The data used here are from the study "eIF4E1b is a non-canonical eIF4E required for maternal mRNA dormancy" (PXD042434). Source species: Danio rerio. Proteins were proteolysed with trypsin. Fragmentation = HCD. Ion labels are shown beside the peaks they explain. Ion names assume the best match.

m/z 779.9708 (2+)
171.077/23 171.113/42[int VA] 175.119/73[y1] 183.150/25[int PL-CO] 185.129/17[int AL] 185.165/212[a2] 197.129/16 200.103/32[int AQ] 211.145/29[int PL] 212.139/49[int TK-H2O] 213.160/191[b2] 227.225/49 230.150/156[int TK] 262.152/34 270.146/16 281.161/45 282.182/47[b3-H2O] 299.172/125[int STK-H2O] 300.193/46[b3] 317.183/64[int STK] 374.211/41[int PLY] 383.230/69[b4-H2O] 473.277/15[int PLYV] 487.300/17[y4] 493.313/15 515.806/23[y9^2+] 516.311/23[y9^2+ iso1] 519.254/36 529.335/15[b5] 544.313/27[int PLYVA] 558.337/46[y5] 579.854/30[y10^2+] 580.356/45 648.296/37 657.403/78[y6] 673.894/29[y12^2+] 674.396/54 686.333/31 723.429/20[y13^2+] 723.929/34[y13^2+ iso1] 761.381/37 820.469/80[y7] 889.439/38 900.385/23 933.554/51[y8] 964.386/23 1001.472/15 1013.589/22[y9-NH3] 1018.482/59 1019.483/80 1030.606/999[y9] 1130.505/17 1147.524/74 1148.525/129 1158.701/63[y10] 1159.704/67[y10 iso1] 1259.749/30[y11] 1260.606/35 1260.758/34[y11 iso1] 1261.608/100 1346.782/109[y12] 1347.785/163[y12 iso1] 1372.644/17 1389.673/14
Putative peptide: IVSTKPLYVALAQR - 99%
Modified residues: none; Formula: C72H123N19O19; Matched intensity: 75%; Backbone bonds with an ion: 11 of 13; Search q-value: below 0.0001; Protein: Polyadenylate-binding protein 1-like isoform X1 (pabpc1l, A0AC58G6B4); Measured neutral mass: 1557.927 Da